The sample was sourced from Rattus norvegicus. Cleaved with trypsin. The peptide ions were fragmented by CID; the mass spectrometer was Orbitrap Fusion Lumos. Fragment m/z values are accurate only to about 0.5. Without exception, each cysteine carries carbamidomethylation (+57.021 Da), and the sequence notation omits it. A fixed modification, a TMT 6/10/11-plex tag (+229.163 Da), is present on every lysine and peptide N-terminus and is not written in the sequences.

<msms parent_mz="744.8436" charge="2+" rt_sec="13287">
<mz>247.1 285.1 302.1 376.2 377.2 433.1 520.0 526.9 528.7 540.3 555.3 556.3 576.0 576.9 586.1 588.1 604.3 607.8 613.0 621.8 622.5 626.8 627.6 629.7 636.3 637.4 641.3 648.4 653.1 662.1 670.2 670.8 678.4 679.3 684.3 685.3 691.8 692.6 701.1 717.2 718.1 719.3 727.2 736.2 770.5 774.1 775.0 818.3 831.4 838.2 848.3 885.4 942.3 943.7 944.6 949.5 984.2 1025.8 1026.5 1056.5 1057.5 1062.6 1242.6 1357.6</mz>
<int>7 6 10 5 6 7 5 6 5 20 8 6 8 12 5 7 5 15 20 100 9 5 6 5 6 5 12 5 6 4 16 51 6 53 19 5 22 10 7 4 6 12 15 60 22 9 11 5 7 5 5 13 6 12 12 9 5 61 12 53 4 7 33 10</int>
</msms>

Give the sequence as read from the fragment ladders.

The uncharged mass of the precursor at m/z 744.8436 (2+) is 1487.673 Da.

With water plus a proton (19.018) as the starting point, the y ladder from the C-terminus reads:
y2 247.1: +228.1 = possibly D + L/I, or E + V, or M + P, or N + N
y3 433.1: +186.0 = W
y5 604.3: +171.2 = possibly G + N
y6 719.3: +115.0 = D
y7 848.3: +129.0 = E
y8 949.5: +101.2 = T
Last y ion to MH+: 539.2 = possibly F + Y, or M(+15.99) + Y, after taking off the terminal +229.16

Reading from the N-terminal end, the b series starts at a proton (1.007):
b1 377.2: +376.2 = F with the terminal +229.16
b2 540.3: +163.1 = Y
b3 641.3: +101.0 = T
b4 770.5: +129.2 = E
b5 885.4: +114.9 = D
b6 942.3: +56.9 = G
b7 1056.5: +114.2 = N
b8 1242.6: +186.1 = W
b9 1357.6: +115.0 = D
What remains between the final b ion and the whole peptide (MH+, less water)? 113.1 = L/I

Answer: the peptide is FYTEDGNWDL, with calculated mass 1487.677 Da. Caveat: nothing in these steps tells L from I.

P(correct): 0.99
Marked peaks:
precursor-H2O 2+ 736.2
b7 1056.5
b8 1242.6
b4 770.5
b2 540.3
b5 885.4
y6 719.3
b3 641.3
b9 1357.6
y8 949.5
y3 433.1
y7-NH3 831.4
y2 247.1
b1 377.2
b6 942.3
y5 604.3
y7 848.3
b7 isotope 1057.5